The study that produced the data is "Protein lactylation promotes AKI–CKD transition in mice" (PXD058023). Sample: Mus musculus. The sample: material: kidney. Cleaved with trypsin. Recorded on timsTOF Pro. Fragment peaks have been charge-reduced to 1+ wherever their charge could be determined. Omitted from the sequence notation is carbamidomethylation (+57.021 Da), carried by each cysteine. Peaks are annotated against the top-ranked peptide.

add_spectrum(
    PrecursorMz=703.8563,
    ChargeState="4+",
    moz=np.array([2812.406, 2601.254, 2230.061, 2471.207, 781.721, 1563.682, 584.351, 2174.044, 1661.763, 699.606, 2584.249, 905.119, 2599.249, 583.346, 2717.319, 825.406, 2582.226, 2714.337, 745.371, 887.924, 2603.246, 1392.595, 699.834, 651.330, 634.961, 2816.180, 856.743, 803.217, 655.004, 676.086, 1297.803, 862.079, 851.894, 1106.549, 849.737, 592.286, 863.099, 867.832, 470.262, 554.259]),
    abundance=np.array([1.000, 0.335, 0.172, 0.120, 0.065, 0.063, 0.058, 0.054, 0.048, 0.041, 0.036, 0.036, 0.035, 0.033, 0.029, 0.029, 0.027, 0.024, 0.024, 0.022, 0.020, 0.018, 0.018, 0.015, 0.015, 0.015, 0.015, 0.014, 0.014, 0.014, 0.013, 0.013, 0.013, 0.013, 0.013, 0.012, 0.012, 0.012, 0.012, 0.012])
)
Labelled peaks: y13(3+) = 554.259, y18 = 2230.061, y19(3+) +L = 781.721, y20 +Q = 2471.207, y22(3+) +IE = 905.119, b4 = 470.262, b5 +L = 583.346, y21-18 = 2582.226, precursor-17(4+) = 699.606, precursor = 2812.406
Best hit: VIEQLGGK[+86.0368]QLVMNHMHHEDQQVR
Conf.: doubtful